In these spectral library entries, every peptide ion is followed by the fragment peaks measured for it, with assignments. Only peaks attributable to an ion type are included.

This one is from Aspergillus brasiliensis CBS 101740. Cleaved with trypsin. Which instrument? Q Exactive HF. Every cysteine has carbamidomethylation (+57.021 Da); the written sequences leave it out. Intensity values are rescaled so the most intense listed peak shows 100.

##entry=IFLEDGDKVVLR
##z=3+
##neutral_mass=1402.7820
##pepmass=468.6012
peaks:
  102.055|28 imm(E)
  120.081|100 imm(F)
  175.119|63 y1
  215.138|61 internal LE-CO
  225.123|22 internal LE-H2O
  233.164|76 a2
  243.133|19 internal LE
  261.158|22 b2
  288.203|45 y2
  387.271|13 y3
  393.741|9 y7^2+
  451.256|29 y8^2+
  486.336|11 y4
  506.772|17 y9-H2O^2+
  515.780|24 y9^2+
  572.322|39 y10^2+
  614.429|14 y5
  645.861|18 y11^2+
  675.344|18 b6
  786.477|18 y7
  901.506|25 y8
  1030.550|28 y9
END
Match probability: 99%

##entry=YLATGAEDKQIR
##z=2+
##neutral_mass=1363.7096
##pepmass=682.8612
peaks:
  136.076|77 imm(Y)
  175.119|20 y1
  249.160|100 a2
  277.154|51 b2
  544.788|53 y10^2+
  601.336|22 y11^2+
  674.338|25 parent-NH3^2+
  859.455|20 y7
  916.485|59 y8
  1017.528|55 y9
  1088.563|85 y10
END
Match probability: 99%

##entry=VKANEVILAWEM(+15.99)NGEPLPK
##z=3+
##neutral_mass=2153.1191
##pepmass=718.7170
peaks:
  159.091|90 imm(W)
  226.154|16 y2-H2O
  244.092|26 internal NE
  244.165|100 y2
  343.161|15 internal NEV
  454.300|55 y4
  542.283|12 b5
  640.369|14 y6
  641.355|23 b6
  754.434|67 b7
  867.510|19 b8
  901.435|38 y8
  938.565|30 b9
  1012.474|15 y9-H2O
  1030.479|30 y9
END
Match probability: 99%